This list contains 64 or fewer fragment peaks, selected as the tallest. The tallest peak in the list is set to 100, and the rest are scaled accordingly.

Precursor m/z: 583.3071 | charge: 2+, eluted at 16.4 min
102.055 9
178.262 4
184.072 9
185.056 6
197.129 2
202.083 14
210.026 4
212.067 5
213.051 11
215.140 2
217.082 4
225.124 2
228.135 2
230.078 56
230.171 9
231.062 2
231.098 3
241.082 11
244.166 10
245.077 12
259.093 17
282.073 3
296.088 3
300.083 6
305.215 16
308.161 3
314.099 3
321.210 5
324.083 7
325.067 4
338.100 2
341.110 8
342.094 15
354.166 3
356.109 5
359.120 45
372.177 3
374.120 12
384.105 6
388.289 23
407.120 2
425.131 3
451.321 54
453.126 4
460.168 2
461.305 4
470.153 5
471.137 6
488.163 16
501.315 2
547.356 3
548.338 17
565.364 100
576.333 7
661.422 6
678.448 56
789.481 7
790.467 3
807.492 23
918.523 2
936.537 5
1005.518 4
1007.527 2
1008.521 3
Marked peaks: 451.321 y1; 565.364 y2; 678.448 y3; 807.492 y4; 936.537 y5; 230.078 b2; 359.120 b3; 488.163 b4; 547.356 y2-H2O; 548.338 y2-NH3; 661.422 y3-NH3; 789.481 y4-H2O; 790.467 y4-NH3; 918.523 y5-H2O; 212.067 b2-H2O; 213.051 b2-NH3; 341.110 b3-H2O; 342.094 b3-NH3; 470.153 b4-H2O; 471.137 b4-NH3; 202.083 a2; 460.168 a4; 217.082 int(DE-CO); 228.135 int(LN); 231.098 int(EE-CO); 241.082 int(EE-H2O); 245.077 int(DE); 259.093 int(EE); 354.166 int(EEL-H2O); 356.109 int(DEE-H2O); 372.177 int(EEL); 374.120 int(DEE); 102.055 Imm-E; 305.215 intact tag
Proposed peptide: NDEELNK(+304.21), probability 99%
Modified residues: a TMTpro tag on K7
Formula: C42[13C]7H81N11[15N]2O19
Mass error: +4.2 ppm
Matched intensity: 79%
Backbone bonds with an ion: 5 of 6
Measured neutral mass: 1164.600 Da
Stretches of unproven order: N1-D2

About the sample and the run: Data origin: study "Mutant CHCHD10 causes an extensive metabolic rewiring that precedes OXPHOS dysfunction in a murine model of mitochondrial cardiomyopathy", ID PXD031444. The sample analysed here came from Mus musculus. The sample was digested using trypsin. Note that the data were acquired on Orbitrap Fusion Lumos with HCD fragmentation.